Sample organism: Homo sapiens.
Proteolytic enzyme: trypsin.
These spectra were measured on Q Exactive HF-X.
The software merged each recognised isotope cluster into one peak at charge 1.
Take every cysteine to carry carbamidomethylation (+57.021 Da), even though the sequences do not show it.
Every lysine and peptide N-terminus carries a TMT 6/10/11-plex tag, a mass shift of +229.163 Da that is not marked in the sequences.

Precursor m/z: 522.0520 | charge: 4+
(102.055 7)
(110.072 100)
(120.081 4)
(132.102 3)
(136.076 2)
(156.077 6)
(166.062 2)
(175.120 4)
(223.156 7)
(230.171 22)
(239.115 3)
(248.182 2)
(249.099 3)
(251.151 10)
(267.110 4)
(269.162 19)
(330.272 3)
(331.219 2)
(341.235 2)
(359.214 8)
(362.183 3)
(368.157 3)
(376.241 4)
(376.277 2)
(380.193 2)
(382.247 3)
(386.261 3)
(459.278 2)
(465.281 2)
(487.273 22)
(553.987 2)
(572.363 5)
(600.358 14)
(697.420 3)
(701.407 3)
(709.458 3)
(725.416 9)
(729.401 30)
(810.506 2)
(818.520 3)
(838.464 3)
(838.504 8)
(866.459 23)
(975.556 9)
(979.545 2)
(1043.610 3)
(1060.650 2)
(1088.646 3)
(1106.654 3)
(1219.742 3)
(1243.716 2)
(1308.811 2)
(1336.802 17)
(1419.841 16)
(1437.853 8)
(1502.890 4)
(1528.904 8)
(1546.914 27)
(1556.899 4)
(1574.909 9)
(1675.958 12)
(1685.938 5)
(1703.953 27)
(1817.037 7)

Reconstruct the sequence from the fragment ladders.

The precursor m/z of 522.0520 at charge 4+ translates to a neutral mass of 2084.179 Da.

y series from the C-terminal end, starting value H2O + H+ (19.018):
y1 132.102: +113.084 = L/I
y2 269.162: +137.060 = H
y3 382.247: +113.085 = L/I
y ion 1106.654: +724.407 = a gap, left open
y ion 1219.742: +113.088 = L/I
From: last y ion; to: whole peptide (MH+); difference: 865.44 = a gap, left open

From the N-terminus, the b series, with one proton (1.007) as its origin:
b1 359.214: +358.207 = E with the terminal +229.16
b2 487.273: +128.059 = Q
b3 600.358: +113.085 = L/I
b4 729.401: +129.043 = E
b5 866.459: +137.058 = H
b6 979.545: +113.086 = L/I
b7 1336.802: +357.257 = K(+229.16)
b8 1437.853: +101.051 = T
b9 1574.909: +137.056 = H
b10 1703.953: +129.044 = E
b11 1817.037: +113.084 = L/I
From: last b ion; to: whole peptide (MH+ - H2O); difference: 250.14 = a gap (could be H + L/I, in either order)

Answer: the peptide is EQLEHIKTHELHL, with calculated mass 2084.178 Da. The ladders do not distinguish L from I.

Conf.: high, 99%
Annotated peaks:
110.072,H immonium
729.401,b(4)
1703.953,b(10)
1546.914,a(9)
866.459,b(5)
230.171,cleaved tag
487.273,b(2)
269.162,y(2)
1336.802,b(7)
1419.841,b(8)-H2O
600.358,b(3)
1675.958,a(10)
251.151,y(2)-H2O
1574.909,b(9)
725.416,KTHE internal
1437.853,b(8)
359.214,b(1)
102.055,E immonium
1817.037,b(11)
572.363,a(3)
1685.938,b(10)-H2O
267.110,EH internal
1556.899,b(9)-H2O
239.115,TH internal
709.458,HIKT internal
701.407,a(4)
838.464,a(5)
368.157,THE internal
362.183,LEH-H2O internal
249.099,EH-H2O internal
1088.646,y(7)-H2O
132.102,y(1)
1106.654,y(7)
382.247,y(3)
1219.742,y(8)
459.278,a(2)
979.545,b(6)
380.193,LEH internal
331.219,a(1)
1308.811,a(7)